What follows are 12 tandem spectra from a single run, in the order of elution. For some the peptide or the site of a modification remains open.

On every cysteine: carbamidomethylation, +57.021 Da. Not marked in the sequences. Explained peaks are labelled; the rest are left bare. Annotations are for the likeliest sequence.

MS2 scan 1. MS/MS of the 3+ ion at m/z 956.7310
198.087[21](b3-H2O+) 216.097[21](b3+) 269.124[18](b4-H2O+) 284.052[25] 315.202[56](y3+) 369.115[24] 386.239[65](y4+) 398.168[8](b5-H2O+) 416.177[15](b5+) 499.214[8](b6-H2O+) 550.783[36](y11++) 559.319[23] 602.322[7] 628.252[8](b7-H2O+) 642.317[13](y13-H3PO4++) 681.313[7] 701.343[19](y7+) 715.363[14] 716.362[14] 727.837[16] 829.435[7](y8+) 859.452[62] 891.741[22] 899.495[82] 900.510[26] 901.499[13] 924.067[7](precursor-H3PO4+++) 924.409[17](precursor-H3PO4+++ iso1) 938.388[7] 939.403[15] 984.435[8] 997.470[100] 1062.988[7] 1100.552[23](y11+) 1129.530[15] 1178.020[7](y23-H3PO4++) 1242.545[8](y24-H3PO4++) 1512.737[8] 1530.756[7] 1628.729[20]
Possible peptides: {"AGSAETESATKAS[Phospho]TDNS[Phospho]PSSKAEDAPAK": "outside chance", "AGSAETES[Phospho]ATKASTDNS[Phospho]PSSKAEDAPAK": "outside chance", "AGSAETESAT[Phospho]KASTDNS[Phospho]PSSKAEDAPAK": "outside chance", "AGSAETESATKAST[Phospho]DNS[Phospho]PSSKAEDAPAK": "outside chance"}

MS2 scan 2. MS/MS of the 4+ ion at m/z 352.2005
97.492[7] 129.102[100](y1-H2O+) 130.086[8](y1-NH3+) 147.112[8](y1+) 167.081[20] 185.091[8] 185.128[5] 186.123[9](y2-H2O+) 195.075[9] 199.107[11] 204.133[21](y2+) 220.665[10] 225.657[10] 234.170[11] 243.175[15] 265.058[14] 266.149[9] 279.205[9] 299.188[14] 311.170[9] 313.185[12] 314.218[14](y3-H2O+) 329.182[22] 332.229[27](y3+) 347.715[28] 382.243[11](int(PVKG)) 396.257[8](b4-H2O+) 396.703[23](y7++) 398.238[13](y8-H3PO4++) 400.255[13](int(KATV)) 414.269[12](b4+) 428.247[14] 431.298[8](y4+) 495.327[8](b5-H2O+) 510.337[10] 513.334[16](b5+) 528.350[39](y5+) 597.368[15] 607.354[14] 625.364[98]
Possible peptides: {"LKATVTPS[Phospho]PVKGK": "secure"}
Formula: C60H109N16O20P; Precursor error: -0.9 ppm; Intensity explained: 47%; Residues the ladder does not order: L1-T4, P7-S8

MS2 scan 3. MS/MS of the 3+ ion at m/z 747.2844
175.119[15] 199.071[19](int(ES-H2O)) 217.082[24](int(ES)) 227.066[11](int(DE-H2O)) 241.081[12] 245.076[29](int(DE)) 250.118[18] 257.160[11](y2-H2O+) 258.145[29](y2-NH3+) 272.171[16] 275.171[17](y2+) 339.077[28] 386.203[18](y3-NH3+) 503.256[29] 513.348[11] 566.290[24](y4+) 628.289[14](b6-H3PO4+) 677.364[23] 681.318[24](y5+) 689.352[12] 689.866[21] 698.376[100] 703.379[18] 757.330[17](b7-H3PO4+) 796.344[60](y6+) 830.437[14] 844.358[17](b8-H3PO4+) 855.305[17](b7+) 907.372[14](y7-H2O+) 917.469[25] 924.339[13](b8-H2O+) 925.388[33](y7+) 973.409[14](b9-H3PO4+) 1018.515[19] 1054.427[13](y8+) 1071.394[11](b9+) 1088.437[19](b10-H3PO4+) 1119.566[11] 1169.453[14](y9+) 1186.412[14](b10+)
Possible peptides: {"KSLDS[Phospho]DESEDEEDDYQQK": "uncertain", "KS[Phospho]LDSDESEDEEDDYQQK": "uncertain"}

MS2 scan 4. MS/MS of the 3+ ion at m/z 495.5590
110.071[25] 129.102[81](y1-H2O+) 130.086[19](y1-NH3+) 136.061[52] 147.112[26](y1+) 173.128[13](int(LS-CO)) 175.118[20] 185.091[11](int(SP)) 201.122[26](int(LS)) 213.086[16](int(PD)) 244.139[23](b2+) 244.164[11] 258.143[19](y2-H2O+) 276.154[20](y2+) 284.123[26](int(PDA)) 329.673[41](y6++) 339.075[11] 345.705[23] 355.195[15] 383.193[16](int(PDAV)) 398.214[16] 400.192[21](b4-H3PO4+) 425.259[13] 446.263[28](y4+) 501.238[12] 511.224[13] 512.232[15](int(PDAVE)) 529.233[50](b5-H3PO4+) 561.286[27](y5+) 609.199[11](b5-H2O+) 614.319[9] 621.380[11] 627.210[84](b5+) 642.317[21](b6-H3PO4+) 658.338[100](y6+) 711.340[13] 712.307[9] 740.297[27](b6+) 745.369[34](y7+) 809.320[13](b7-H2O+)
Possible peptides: {"RSS[Phospho]SELSPDAVEK": "favoured", "RSSS[Phospho]ELSPDAVEK": "outside chance", "RS[Phospho]SSELSPDAVEK": "outside chance"}

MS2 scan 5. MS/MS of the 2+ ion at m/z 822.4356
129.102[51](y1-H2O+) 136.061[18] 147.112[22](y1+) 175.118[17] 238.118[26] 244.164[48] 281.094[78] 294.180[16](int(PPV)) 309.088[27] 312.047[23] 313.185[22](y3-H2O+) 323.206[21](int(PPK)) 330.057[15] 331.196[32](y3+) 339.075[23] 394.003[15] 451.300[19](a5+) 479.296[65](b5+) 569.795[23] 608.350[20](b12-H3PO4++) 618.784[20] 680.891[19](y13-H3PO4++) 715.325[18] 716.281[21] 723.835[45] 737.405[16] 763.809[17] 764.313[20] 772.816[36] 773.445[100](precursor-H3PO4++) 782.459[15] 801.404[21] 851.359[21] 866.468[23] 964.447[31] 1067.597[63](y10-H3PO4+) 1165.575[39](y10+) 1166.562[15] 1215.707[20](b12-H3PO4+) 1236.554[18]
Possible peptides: {"KGPPVPPPPKHT[Phospho]PSK": "probable"}
Formula: C73H119N20O21P; Precursor error: -1.8 ppm; Intensity explained: 44%; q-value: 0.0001; Residues the ladder does not order: K1-V5, P6-T12, P13-S14

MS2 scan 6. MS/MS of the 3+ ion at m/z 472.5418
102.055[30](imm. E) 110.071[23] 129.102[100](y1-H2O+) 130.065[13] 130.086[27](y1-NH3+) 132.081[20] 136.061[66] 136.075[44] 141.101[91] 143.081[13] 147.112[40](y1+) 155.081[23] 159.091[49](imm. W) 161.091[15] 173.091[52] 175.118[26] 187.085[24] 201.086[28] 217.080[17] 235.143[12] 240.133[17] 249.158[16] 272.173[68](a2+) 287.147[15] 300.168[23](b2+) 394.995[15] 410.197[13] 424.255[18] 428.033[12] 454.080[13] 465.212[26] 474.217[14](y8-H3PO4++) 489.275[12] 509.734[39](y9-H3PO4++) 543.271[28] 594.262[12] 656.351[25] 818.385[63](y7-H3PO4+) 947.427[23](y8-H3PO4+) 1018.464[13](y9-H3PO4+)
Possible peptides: {"LWAEDS[Phospho]TEKEK": "favoured", "LWAEDST[Phospho]EKEK": "outside chance"}

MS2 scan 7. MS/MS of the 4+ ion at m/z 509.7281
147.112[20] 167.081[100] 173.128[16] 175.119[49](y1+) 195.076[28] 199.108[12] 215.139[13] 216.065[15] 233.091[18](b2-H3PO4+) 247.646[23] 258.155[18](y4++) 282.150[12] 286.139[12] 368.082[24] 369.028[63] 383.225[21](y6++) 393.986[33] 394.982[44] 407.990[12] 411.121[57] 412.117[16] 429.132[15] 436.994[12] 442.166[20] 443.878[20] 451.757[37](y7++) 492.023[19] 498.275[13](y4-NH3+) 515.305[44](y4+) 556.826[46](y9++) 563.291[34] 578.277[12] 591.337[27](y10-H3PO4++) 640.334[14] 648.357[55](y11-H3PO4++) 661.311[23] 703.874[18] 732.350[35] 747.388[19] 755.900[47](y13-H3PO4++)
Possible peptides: {"YS[Phospho]PSQNS[Phospho]PIHHIPSRR": "probable"}
Formula: C81H128N28O30P2; Precursor error: +0.3 ppm; Intensity explained: 34%; Residues the ladder does not order: Y1-S7, P8-I9, H11-I12, P13-R15

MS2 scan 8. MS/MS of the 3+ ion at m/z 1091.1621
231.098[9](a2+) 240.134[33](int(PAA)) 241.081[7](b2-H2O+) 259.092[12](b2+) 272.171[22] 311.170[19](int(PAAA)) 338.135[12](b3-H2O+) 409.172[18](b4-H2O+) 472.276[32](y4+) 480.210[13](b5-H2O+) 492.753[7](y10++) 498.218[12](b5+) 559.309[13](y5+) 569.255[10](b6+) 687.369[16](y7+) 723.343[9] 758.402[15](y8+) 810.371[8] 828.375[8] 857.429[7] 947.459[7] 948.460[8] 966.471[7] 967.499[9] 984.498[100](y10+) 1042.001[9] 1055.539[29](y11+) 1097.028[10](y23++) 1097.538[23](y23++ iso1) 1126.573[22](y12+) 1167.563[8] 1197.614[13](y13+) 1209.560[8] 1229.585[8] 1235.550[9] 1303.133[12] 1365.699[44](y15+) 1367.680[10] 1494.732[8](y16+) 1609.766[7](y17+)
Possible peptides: {"EEPAAAGSGAAS[Phospho]PSAAEKDEPAAAAPEAGASPVEK": "favoured", "EEPAAAGS[Phospho]GAASPSAAEKDEPAAAAPEAGASPVEK": "outside chance"}

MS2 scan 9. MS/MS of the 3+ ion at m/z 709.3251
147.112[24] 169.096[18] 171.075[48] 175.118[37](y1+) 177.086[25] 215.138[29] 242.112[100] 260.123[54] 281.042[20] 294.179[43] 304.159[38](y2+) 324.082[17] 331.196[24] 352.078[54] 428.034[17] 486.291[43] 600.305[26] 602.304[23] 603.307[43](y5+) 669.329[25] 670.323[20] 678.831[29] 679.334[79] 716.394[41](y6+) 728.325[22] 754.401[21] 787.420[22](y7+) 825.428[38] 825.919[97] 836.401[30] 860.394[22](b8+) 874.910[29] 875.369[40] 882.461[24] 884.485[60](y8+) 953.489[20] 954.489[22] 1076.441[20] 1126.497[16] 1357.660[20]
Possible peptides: {"KTDDVEATS[Phospho]SQPALALDER": "uncertain", "KTDDVEATSS[Phospho]QPALALDER": "outside chance"}

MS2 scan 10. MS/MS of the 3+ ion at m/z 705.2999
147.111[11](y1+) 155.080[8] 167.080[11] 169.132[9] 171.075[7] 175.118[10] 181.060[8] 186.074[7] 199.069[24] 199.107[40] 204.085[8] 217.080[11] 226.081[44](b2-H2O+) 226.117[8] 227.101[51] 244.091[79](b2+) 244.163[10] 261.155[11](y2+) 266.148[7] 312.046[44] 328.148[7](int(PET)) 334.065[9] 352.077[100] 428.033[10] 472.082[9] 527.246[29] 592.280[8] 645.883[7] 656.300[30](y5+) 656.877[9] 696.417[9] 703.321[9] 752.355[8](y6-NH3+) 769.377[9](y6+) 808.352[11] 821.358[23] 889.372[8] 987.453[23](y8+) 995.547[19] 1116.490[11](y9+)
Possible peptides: {"ENLPETS[Phospho]FESMIEHENK": "uncertain", "ENLPET[Phospho]SFESMIEHENK": "outside chance"}

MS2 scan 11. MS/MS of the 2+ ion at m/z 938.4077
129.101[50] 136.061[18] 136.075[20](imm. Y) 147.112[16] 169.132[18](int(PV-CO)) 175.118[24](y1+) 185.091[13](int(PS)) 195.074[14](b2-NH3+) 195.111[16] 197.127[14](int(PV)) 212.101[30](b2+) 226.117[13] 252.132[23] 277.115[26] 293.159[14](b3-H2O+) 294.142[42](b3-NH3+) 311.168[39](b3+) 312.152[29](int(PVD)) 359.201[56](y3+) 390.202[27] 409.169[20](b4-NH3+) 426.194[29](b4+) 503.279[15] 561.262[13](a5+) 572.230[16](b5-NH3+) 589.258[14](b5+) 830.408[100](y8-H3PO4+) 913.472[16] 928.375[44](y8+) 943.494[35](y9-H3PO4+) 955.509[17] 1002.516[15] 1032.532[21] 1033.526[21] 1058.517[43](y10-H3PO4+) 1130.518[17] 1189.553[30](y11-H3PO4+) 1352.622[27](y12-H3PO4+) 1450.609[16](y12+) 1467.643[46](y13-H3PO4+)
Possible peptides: {"NPVDYMDLPFSAS[Phospho]PSR": "probable", "NPVDYMDLPFS[Phospho]ASPSR": "outside chance"}
Formula: C79H119N20O29PS; Precursor error: +5.2 ppm; Intensity explained: 71%; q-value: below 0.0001; Residues the ladder does not order: N1-P2, M6-L8, P9-S13, P14-S15

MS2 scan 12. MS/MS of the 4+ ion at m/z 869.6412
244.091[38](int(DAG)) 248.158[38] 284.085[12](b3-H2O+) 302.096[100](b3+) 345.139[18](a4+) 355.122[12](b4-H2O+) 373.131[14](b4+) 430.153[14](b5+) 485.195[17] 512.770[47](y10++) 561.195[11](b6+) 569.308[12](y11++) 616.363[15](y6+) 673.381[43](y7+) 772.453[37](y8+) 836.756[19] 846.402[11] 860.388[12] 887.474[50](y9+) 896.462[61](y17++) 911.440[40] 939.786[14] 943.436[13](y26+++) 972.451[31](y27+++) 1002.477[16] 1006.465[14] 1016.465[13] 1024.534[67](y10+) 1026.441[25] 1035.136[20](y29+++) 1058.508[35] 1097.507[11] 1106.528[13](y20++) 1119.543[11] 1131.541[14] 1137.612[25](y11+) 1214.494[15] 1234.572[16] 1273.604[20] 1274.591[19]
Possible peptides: {"GEDAGMSSEDDGLPRS[Phospho]PPEMSLLHDVGPGTTIK": "favoured", "GEDAGMSS[Phospho]EDDGLPRSPPEMSLLHDVGPGTTIK": "outside chance"}

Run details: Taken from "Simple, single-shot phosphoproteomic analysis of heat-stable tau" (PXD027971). The study covers Macaca mulatta and Rattus norvegicus. Sample details: material: dorsolateral prefrontal cortex; time: 25.3 years of age; age group: aged; extract: heat-stable fraction, TiO2 phosphopeptide enrichment. Proteolysis was carried out with trypsin. Spectrometer: Q Exactive.